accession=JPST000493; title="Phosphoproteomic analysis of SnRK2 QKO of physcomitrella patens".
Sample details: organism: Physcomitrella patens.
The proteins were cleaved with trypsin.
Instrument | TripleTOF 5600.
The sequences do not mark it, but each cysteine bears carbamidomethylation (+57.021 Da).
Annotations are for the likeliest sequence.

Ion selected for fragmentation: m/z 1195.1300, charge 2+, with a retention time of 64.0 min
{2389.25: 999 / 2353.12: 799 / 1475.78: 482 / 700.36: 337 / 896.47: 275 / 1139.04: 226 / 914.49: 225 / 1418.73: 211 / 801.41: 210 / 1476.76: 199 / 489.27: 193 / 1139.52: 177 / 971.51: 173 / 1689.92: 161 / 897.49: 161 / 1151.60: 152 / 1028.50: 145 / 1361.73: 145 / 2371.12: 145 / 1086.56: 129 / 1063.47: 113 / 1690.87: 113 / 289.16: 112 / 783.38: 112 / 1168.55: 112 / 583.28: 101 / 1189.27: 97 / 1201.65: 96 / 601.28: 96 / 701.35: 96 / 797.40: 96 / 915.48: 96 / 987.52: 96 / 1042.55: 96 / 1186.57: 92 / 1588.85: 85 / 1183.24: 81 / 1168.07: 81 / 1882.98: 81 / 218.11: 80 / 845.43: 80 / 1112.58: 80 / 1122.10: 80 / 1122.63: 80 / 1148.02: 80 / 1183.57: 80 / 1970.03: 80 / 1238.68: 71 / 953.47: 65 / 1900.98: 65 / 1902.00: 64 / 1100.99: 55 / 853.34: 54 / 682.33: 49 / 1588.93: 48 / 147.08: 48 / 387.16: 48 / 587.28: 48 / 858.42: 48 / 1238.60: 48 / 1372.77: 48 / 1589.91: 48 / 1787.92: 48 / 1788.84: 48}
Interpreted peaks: y1 147.08, y2 218.11, y5 489.27, b6-H2O 583.28, b6 601.28, b7 700.36, b8-H2O 783.38, b8 801.41, b9-H2O 896.47, b9 914.49, b10 971.51, y11 1151.60, b13 1238.68, y13 1361.73, y14 1418.73, y15 1475.78, y16 1588.85, y17 1689.92, b18 1787.92, b19-H2O 1882.98, b19 1900.98, b20-H2O 1970.03, p 2389.25
Possible sequences:
- TIDEAAVTLGGPISYADLISIAAQ (good, 90%)
Mods: none
Matched intensity: 50%
Cleavages seen: 11 of 23
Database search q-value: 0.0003
Observed mass: 2388.245 Da
Peptide ends: one end was not made by the enzyme
Residues the ladder does not order: T1-A6, P12-I13, S14-L18, S20-A22